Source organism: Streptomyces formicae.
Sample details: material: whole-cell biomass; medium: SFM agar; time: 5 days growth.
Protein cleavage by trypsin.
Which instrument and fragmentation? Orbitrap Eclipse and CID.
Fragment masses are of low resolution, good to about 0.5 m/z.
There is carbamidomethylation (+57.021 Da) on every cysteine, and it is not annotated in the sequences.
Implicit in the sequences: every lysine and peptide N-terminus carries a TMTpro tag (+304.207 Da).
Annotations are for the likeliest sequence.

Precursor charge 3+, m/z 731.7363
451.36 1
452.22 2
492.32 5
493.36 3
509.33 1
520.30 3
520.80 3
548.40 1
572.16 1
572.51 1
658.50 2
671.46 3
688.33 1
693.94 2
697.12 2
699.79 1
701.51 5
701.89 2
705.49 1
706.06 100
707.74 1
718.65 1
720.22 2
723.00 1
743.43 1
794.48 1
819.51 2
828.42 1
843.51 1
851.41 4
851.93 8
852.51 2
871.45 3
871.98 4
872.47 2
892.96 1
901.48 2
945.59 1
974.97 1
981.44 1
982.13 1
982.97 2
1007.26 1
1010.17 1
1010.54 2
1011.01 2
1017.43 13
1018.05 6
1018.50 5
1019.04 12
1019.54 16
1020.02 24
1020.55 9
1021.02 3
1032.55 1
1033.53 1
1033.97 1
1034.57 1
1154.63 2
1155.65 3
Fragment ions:
  851.41 b11²⁺
  871.45 y14²⁺
Match: FGPGGVYGDKDVFAR
Estimated confidence: fairly high, 90%
Modified residues: only the fixed ones; Formula: C89[13C]14H155N21[15N]4O27; Calculated mass: 2192.1875 Da; Mass error: -0.2 ppm; Explained intensity: 2%; Bonds covered: 2 of 14; From protein: Uncharacterized protein (KY5_1530c, A0A291Q4U0); Location: 367-381; Protein's organism: Streptomyces formicae